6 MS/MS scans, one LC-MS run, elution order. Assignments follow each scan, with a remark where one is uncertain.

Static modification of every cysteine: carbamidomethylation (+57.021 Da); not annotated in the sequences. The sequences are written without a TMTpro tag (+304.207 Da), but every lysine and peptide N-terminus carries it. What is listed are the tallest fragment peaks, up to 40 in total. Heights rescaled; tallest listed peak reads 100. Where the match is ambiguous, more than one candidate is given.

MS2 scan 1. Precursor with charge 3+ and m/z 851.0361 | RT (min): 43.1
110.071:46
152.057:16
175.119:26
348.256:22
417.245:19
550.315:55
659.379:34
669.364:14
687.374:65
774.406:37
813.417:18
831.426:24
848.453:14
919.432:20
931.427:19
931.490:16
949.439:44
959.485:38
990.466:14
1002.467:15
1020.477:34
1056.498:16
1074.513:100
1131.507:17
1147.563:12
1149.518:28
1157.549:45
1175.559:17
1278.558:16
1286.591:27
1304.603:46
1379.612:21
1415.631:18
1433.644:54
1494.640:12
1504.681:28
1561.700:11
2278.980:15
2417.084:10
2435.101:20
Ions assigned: {"y1 +R": 175.119, "y3 +LE": 417.245, "b3 +SAS": 550.315, "b4 +H": 687.374, "b5 +S": 774.406, "b6 +G": 831.426, "b7 +Q": 959.485, "b8 +D": 1074.513, "b9 +T": 1175.559, "b10 +E": 1304.603, "b11 +E": 1433.644, "b12 +A": 1504.681, "b13 +G": 1561.700, "y9-H3PO4": 949.439, "y10-H3PO4": 1020.477, "y11-H3PO4": 1149.518, "y12-H3PO4": 1278.558, "y13-H3PO4": 1379.612, "y14-H3PO4": 1494.640, "b4-H2O": 669.364, "b6-H2O": 813.417, "b8-H2O": 1056.498, "b9-H2O": 1157.549, "b10-H2O": 1286.591, "b11-H2O": 1415.631, "a4": 659.379, "a7": 931.490, "a9": 1147.563, "imm. H": 110.071}
Best candidate: SASHSGQDTEEAGSS(+79.97)MSTLER
Posterior probability: 0.35
Lower-ranked matches: SASHSGQDTEEAGSSMS(+79.97)TLER [0.25]; SASHSGQDTEEAGSSMST(+79.97)LER [0.20]; SASHSGQDTEEAGS(+79.97)SMSTLER [0.15]
The doubt is over which residue is modified.

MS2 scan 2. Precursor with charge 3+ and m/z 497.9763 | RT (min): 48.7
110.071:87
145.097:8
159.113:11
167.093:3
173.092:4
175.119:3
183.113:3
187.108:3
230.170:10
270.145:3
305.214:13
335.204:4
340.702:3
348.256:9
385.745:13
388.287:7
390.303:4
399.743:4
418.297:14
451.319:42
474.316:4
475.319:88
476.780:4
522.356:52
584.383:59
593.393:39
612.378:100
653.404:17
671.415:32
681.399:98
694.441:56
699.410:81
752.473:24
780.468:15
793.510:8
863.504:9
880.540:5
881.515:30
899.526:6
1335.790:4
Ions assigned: {"y1 +K": 451.319, "y2 +A": 522.356, "y3 +A": 593.393, "y4 +T": 694.441, "y5 +V": 793.510, "y6 +S": 880.540, "b1 +L": 418.297, "b2 +G": 475.319, "b3 +H": 612.378, "b4 +S": 699.410, "b5^2 +V": 399.743, "b6 +T": 899.526, "b4-H2O": 681.399, "b5-H2O": 780.468, "b6-H2O": 881.515, "b7-H2O^2": 476.780, "a1": 390.303, "a3": 584.383, "a4": 671.415, "internal-TA-CO": 145.097, "internal-SV-CO": 159.113, "internal-TA": 173.092, "internal-SV": 187.108, "imm. H": 110.071, "whole tag": 305.214}
Best candidate: LGHSVTAAK
Posterior probability: 0.99
Lower-ranked matches: none

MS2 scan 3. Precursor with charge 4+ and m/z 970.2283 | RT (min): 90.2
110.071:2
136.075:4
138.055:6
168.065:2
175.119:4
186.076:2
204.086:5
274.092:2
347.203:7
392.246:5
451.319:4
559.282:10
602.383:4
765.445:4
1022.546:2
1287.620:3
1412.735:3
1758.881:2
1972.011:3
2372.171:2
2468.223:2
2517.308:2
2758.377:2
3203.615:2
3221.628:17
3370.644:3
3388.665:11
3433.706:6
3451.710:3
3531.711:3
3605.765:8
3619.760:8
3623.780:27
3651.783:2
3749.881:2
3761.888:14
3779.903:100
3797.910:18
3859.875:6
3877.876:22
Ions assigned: {"y1 +R": 175.119, "y3 +TA": 347.203, "y5 +PD": 559.282, "b1 +S": 392.246, "b3 +PL": 602.383, "b4 +Y": 765.445, "b6 +QE": 1022.546, "b19": 2517.308, "b29": 3531.711, "y17-H3PO4": 1758.881, "y19-H3PO4": 1972.011, "y23-H3PO4": 2372.171, "y31-H3PO4": 3388.665, "b27-H3PO4": 3221.628, "b29-H3PO4": 3433.706, "b31-H3PO4": 3605.765, "precursor": 3877.876, "imm. H": 110.071, "imm. Y": 136.075}
Best candidate: SPLYQECLLAEAEGRPLREPGSSHLGS(+79.97)PDTAR
Posterior probability: 0.65
Lower-ranked matches: SPLYQECLLAEAEGRPLREPGS(+79.97)SHLGSPDTAR [0.15]; SPLYQECLLAEAEGRPLREPGSS(+79.97)HLGSPDTAR [0.10]
The doubt is over which residue is modified.

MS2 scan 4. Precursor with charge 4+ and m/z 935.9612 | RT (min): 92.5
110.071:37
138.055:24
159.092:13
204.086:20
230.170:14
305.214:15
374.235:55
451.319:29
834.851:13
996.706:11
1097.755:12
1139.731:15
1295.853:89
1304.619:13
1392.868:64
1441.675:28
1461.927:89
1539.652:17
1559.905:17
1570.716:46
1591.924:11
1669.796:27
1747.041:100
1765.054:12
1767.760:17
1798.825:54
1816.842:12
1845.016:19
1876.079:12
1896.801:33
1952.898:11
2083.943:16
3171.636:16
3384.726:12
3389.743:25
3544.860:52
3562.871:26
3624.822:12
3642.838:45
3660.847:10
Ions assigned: {"y1 +K": 451.319, "y3 +LK": 996.706, "y4 +T": 1097.755, "y6 +PT": 1295.853, "y8 +PS(+79.97)": 1559.905, "y11 +PGM": 1845.016, "b12": 1539.652, "b13^2 +E": 834.851, "b14 +V": 1767.760, "b15 +E": 1896.801, "y8-H3PO4": 1461.927, "y11-H3PO4": 1747.041, "y12-H3PO4": 1876.079, "y25-H3PO4": 3171.636, "b11-H3PO4": 1304.619, "b12-H3PO4": 1441.675, "b13-H3PO4": 1570.716, "b14-H3PO4": 1669.796, "b15-H3PO4": 1798.825, "b17-H3PO4": 1952.898, "b18-H3PO4": 2083.943, "imm. H": 110.071, "imm. W": 159.092, "whole tag": 305.214}
Best candidate: S(+79.97)PGSGSQSSGWHEVEPGMPS(+79.97)PTTLKK
Posterior probability: 0.90
Lower-ranked matches: none

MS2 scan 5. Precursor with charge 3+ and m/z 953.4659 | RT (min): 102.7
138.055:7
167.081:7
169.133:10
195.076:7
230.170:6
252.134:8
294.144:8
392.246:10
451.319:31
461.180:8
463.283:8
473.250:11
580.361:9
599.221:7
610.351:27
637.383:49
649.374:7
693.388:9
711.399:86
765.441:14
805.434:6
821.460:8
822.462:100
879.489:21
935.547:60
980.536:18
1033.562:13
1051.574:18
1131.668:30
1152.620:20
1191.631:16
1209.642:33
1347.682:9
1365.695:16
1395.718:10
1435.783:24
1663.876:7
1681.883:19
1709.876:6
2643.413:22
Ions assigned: {"y1 +K": 451.319, "y2 +E": 580.361, "y3 +G": 637.383, "y4 +Q": 765.441, "y5 +G": 822.462, "y6 +L": 935.547, "y8 +PV": 1131.668, "y10 +PS(+79.97)": 1395.718, "b1 +S": 392.246, "b2 +A": 463.283, "b3 +F": 610.351, "b4 +T": 711.399, "b6 +PA": 879.489, "b7 +T": 980.536, "b8 +A": 1051.574, "b9 +T": 1152.620, "b10 +G": 1209.642, "y5-NH3": 805.434, "y10-H3PO4^2": 649.374, "b4-H2O": 693.388, "b8-H2O": 1033.562, "b10-H2O": 1191.631, "b12-H3PO4": 1365.695, "internal-PS(+79.97)PV": 461.180}
Best candidate: SAFTPATATGSS(+79.97)PS(+79.97)PVLGQGEK
Posterior probability: 0.95
Lower-ranked matches: SAFTPATATGS(+79.97)SPS(+79.97)PVLGQGEK [0.05]
The doubt is over which residue is modified.

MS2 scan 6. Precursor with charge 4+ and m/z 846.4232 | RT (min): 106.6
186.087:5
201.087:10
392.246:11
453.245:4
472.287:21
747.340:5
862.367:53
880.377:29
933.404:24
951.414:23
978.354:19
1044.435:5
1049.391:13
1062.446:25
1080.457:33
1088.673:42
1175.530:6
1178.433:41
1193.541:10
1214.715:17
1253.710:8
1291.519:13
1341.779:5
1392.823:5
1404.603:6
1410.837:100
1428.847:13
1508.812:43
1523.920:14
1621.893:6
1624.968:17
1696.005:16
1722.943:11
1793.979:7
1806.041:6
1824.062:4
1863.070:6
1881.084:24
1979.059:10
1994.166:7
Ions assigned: {"y4": 472.287, "y7 +PSK": 1088.673, "y11": 1508.812, "y12 +L": 1621.893, "y13 +T": 1722.943, "y14 +A": 1793.979, "y16 +GQ": 1979.059, "b1 +S": 392.246, "b6": 978.354, "b7 +A": 1049.391, "b8 +E": 1178.433, "b9 +L": 1291.519, "b10 +L": 1404.603, "y9-H3PO4": 1214.715, "y11-H3PO4": 1410.837, "y12-H3PO4": 1523.920, "y13-H3PO4": 1624.968, "y14-H3PO4": 1696.005, "y15-H3PO4": 1824.062, "y16-H3PO4": 1881.084, "y17-H3PO4": 1994.166, "b6-H3PO4": 880.377, "b7-H3PO4": 951.414, "b8-H3PO4": 1080.457, "b9-H3PO4": 1193.541, "internal-GQ": 186.087, "internal-AE": 201.087}
Best candidate: SS(+79.97)SCGDAELLGQATLPVGS(+79.97)PSKPLSR
Posterior probability: 0.45
Lower-ranked matches: SSS(+79.97)CGDAELLGQATLPVGS(+79.97)PSKPLSR [0.35]; S(+79.97)SSCGDAELLGQATLPVGS(+79.97)PSKPLSR [0.15]
The doubt is over which residue is modified.

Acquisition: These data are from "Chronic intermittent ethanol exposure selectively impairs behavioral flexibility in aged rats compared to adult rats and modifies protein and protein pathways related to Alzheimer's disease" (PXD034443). Sample source (organism): Rattus norvegicus. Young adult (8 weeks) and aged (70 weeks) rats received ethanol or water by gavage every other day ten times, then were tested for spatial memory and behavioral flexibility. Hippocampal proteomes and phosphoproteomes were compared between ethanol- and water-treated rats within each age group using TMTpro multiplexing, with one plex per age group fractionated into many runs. Experimental condition: material: hippocampus; time: aged (70 weeks old at start); extract: phosphopeptide enrichment; tmt mix: ethanol gavage and water gavage rats; fraction: 11. Digestion was done with trypsin. Instrument | Q Exactive HF.